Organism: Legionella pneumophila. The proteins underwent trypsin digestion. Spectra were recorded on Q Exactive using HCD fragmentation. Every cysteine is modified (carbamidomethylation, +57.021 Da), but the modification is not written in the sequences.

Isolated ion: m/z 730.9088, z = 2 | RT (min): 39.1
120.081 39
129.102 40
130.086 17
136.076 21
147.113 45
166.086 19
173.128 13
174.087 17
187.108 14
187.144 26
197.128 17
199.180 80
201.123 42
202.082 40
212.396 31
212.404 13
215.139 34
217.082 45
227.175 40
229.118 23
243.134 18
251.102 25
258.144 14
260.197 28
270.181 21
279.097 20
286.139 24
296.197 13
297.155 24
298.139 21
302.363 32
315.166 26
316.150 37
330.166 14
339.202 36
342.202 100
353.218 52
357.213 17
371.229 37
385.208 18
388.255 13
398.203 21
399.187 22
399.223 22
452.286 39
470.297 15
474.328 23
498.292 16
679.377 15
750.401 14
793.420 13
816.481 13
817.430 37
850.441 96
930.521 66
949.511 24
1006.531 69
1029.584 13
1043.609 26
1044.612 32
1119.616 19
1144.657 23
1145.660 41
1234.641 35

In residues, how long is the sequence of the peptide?
The peptide is 14 residues long.

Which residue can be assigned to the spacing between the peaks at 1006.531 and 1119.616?
For a gap of 113.085, the match is leucine or isoleucine (L/I), with residue mass 113.084.

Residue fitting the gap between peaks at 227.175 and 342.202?
Gap of 115.027 observed, consistent with residue mass 115.027 for aspartate (D).

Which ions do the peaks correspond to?
  147.113 y1 +K
  388.255 y3 +LQ
  679.377 y6 +GSF
  793.420 y7 +N
  850.441 y8 +G
  949.511 y9 +V
  1006.531 y10 +G
  1119.616 y11 +L
  1234.641 y12 +D
  227.175 b2 +IL
  342.202 b3 +D
  129.102 y1-H2O
  130.086 y1-NH3
  258.144 y2-NH3
  371.229 y3-NH3
  199.180 a2
  270.181 internal LGV
  286.139 internal DLG
  385.208 internal DLGV
  399.223 internal LDLG
  120.081 F immonium

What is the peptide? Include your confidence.
ILDLGVGNGSFLQK (confidence 0.99)

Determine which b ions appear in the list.
b2 and b3.

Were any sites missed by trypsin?
It has none.